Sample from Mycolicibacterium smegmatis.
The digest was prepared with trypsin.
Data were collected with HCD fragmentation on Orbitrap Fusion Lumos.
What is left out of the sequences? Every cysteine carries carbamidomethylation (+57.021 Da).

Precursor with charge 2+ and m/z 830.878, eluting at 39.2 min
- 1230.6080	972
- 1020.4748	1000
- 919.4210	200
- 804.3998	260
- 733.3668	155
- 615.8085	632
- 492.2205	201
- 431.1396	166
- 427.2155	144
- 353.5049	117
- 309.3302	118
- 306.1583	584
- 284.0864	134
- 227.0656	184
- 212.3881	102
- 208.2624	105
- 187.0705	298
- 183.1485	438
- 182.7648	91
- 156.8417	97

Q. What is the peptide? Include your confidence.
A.
1. EDGEPITDAQIADMR, probability 99%

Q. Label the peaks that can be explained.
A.
| m/z | ion |
|---|---|
| 306.1583 | y2 |
| 492.2205 | y4 |
| 733.3668 | y6 |
| 804.3998 | y7 |
| 919.4210 | y8 |
| 1020.4748 | y9 |
| 1230.6080 | y11 |
| 615.8085 | y11 2+ |
| 431.1396 | b4 |
| 227.0656 | b2-H2O |
| 284.0864 | b3-H2O |
| 187.0705 | internal GE |
| 427.2155 | internal PITD |

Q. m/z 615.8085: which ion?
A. You are looking at y11 2+ at m/z 615.8085, which corresponds to the last 11 residues (PITDAQIADMR), charge 2+.

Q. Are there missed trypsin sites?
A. Zero.